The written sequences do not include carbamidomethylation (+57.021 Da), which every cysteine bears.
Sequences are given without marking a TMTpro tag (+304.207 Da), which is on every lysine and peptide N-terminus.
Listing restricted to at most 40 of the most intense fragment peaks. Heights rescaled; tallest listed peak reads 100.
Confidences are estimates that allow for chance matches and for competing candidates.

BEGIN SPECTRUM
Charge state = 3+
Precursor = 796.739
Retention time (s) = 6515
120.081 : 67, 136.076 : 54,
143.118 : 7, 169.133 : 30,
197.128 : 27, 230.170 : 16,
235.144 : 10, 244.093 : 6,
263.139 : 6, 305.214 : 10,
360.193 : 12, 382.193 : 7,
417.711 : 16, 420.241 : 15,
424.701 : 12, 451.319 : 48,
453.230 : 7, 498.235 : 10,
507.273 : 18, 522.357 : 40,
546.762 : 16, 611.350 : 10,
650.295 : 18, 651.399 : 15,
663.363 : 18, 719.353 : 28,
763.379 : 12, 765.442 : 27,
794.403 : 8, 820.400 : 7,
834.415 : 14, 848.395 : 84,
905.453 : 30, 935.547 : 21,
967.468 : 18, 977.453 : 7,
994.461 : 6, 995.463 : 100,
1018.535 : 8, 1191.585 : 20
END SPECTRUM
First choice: DDDIAALVVDNGSGMCK
Est. probability: 99%
Modified residues: only the fixed ones
Molecular formula: C87[13C]14H168N22[15N]4O35S2
Calculated monoisotopic mass: 2387.1958 Da
Intensity explained: 21%
Bonds covered: 8 of 16
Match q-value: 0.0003
Source protein: Actin, cytoplasmic 1 (ACTB, P60709)
Position in protein: 2-18
Protein's organism: Homo sapiens
Neutral mass: 2387.195 Da
Order taken from the database: V8-M15
Fragment assignments: 451.319: y1 | 611.350: y2 | 420.241: b1 | 650.295: b3 | 763.379: b4 | 834.415: b5 | 905.453: b6 | 1018.535: b7 | 507.273: a2 | 305.214: cleaved tag
Likely also present: DSPDEFPVYVGINEAK [z=3] - 522.357: y2 | 651.399: y3 | 719.353: b4 | 765.442: y4 | 848.395: b5 | 935.547: y6 | 995.463: b6 | 1191.585: b8

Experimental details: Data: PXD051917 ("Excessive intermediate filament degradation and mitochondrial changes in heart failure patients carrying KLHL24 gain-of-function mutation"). Sample from Homo sapiens. Digestion of the proteins employed trypsin. Fragmentation by HCD; spectra measured on Orbitrap Exploris 480.